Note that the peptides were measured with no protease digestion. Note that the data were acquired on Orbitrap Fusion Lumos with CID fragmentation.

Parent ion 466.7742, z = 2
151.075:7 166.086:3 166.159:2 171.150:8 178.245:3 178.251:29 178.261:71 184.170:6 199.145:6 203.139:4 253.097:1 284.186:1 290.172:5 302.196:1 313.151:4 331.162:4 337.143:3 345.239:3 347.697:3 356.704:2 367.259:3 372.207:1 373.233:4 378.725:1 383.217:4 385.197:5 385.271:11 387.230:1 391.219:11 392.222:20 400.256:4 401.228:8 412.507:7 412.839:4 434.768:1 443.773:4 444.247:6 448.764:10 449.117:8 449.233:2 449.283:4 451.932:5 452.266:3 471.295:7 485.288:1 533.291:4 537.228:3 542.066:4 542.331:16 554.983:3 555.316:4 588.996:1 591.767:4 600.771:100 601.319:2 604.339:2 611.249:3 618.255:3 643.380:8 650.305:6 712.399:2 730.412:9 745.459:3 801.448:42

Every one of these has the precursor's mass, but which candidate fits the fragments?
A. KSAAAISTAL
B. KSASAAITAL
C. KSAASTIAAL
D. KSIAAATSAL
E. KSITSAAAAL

Answer: D (KSIAAATSAL). Matched b and y fragment ions: 6 for A, 4 for B, 4 for C, 11 for D and 5 for E.

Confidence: firm
Annotated peaks:
ion	m/z
y2	203.139
y3	290.172
internal AATS	331.162
b8-H2O++	356.704
y4	391.219
b9-H2O++	392.222
b4	400.256
b9++	401.228
y5-H2O	444.247
b5	471.295
y6	533.291
b6	542.331
b7	643.380
b8-H2O	712.399
b8	730.412
b9	801.448